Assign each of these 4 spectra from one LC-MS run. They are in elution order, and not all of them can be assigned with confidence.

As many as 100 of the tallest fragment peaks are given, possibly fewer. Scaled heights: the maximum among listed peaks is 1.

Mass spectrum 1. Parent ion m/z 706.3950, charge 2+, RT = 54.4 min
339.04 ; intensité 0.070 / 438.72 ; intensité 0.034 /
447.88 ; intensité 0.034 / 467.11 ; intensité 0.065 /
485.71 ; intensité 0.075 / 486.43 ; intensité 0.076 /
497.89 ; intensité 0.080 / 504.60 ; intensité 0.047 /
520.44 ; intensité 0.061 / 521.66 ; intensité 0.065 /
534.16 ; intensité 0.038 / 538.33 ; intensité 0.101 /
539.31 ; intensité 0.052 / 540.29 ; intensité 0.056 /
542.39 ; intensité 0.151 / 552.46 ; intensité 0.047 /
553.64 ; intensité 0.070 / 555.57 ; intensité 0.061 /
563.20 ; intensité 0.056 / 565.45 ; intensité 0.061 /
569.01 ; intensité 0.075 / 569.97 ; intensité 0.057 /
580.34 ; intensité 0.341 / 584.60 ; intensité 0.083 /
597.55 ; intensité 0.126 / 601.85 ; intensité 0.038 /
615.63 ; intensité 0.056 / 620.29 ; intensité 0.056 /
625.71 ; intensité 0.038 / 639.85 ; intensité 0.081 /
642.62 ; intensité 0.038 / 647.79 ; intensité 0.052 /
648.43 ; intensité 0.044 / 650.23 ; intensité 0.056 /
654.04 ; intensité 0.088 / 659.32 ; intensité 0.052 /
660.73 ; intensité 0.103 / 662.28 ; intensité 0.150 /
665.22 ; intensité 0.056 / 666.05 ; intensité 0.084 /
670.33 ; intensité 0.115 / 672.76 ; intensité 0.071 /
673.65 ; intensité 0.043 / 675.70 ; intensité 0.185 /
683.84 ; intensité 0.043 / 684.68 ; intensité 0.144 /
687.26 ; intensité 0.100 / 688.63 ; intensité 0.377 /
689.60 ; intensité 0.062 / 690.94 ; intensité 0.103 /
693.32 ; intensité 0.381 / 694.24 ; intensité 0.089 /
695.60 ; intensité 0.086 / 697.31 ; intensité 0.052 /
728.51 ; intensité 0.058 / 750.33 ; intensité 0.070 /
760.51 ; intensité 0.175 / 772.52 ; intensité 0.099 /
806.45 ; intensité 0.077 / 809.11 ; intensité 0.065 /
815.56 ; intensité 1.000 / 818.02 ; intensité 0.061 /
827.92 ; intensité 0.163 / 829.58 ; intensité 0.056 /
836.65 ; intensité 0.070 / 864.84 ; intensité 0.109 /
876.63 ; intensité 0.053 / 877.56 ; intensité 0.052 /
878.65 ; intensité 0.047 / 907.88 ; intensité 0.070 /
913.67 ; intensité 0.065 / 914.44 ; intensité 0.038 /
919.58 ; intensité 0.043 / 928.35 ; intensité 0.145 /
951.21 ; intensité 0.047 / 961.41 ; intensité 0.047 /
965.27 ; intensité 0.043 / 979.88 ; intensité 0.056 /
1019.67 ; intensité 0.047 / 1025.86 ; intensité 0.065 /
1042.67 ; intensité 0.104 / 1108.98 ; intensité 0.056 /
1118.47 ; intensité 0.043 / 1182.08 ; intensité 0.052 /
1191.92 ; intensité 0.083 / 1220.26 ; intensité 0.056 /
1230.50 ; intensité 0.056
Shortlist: unidentified

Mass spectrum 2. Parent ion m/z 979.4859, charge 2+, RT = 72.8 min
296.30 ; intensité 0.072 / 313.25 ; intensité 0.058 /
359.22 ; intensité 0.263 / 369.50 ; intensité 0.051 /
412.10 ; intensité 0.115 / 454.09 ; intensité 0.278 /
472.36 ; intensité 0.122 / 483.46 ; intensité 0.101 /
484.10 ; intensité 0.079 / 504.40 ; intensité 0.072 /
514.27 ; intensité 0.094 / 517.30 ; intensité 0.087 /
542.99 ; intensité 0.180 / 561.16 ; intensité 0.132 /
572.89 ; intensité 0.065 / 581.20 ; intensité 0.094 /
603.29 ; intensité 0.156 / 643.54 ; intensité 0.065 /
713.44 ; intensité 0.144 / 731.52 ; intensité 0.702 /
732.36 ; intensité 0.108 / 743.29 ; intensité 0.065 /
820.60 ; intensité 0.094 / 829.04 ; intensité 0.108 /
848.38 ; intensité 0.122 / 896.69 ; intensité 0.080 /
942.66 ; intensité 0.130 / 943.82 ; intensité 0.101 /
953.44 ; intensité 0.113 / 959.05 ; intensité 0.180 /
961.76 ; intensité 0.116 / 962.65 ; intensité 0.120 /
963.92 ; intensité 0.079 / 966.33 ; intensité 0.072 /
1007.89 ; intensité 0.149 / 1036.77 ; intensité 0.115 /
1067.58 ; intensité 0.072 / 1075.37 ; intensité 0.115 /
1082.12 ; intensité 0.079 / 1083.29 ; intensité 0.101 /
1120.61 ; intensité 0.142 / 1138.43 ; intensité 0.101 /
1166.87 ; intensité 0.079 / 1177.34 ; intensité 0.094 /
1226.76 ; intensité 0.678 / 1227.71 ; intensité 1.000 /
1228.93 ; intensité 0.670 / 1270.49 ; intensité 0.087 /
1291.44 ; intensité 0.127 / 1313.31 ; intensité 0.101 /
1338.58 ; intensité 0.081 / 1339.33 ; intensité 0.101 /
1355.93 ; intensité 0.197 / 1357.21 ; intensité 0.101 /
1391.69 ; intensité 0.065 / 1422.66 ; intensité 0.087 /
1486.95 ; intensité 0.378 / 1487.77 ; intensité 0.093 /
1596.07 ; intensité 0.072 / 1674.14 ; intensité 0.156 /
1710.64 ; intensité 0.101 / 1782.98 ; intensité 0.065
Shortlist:
- QRGNM[+15.9949]EPIHFVRSQDK 0.70
- DAATIMQPYFTSNGLVTK picked at isotope +1 0.10
- other 0.20
Peak labels for the leading candidate: 1226.76 -> y10 or b10, 1355.93 -> y11, 1674.14 -> y14, 603.29 -> b5, 942.66 -> b8, 743.29 -> y12-H2O^2+

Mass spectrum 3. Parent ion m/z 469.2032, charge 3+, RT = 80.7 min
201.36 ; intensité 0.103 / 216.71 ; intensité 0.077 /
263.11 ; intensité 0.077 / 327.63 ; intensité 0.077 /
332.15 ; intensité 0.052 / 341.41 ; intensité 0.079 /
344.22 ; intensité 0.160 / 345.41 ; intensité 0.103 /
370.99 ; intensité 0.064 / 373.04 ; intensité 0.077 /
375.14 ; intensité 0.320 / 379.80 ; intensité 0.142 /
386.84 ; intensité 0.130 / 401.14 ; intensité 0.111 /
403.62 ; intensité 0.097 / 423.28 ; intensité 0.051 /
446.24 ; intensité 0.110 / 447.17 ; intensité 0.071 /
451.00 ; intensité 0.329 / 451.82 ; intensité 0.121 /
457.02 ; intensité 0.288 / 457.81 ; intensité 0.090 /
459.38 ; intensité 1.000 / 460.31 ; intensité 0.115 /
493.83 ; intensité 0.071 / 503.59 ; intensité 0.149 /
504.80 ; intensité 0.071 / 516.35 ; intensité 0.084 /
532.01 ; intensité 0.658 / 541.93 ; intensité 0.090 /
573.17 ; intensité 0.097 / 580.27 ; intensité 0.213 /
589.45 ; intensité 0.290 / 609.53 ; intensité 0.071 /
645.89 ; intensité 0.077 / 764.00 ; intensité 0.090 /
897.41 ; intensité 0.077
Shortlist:
- DGGNGTSPDFSHSK 0.90
Mods: none | Molecular formula: C57H84N18O24 | Monoisotopic mass: 1404.5906 Da | Precursor mass error: -2.0 ppm
Peak labels: 532.01 -> y10^2+, 344.22 -> b4, 503.59 -> y9^2+, 401.14 -> b5, 201.36 -> b5^2+, 645.89 -> y13^2+

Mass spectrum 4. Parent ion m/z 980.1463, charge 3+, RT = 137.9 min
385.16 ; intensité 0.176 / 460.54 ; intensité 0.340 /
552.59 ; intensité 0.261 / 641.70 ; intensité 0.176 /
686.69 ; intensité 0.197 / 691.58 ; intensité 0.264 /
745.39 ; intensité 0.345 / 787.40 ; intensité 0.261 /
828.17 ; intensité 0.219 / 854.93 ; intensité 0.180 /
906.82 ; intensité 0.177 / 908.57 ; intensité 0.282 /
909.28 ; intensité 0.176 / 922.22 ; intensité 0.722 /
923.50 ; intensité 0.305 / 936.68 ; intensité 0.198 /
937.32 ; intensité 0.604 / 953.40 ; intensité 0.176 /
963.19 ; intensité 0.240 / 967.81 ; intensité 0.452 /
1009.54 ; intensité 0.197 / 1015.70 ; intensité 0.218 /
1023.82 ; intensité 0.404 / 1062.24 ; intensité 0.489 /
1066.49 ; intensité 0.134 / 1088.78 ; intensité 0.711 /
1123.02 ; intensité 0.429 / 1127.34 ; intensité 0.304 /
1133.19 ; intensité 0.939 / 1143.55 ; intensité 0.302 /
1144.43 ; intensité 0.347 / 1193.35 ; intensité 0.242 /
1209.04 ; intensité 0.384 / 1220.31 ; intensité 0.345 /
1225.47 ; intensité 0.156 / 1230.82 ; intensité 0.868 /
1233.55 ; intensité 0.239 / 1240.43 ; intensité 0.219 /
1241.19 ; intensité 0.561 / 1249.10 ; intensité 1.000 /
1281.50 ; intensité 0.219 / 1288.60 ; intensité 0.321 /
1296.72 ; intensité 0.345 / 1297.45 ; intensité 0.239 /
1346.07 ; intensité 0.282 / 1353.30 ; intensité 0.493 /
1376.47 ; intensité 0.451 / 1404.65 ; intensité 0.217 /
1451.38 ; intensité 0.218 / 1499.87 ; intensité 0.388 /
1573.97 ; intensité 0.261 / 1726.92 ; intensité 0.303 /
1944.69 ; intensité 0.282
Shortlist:
- MVDLTQVMDDEVFMAFASYATIILSK 0.90
Mods: none | Molecular formula: C132H208N28O41S3 | Monoisotopic mass: 2937.4214 Da | Precursor mass error: -1.5 ppm
Peak labels: 1133.19 -> b20^2+, 937.32 -> b16^2+, 1353.30 -> b24^2+, 1376.47 -> b12, 745.39 -> y7, 1296.72 -> b23^2+, 460.54 -> y4, 1346.07 -> y24-NH3^2+ or y24-H2O^2+, 908.57 -> y8, 787.40 -> b7, 1297.45 -> y23^2+, 1240.43 -> y22^2+ or b22^2+, 828.17 -> b14^2+, 1015.70 -> b18^2+, 1404.65 -> y25^2+, 953.40 -> y17^2+, 1066.49 -> y10

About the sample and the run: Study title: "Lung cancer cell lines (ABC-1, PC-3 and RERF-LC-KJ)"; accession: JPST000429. Material from Homo sapiens was analysed. Recorded for this sample: strain: PC-3; material: cells; health: lung adenocarcinoma. Proteolysis was carried out with trypsin. Which instrument and fragmentation? LTQ Orbitrap and CID. MS2 resolution: low (0.5 m/z tolerance).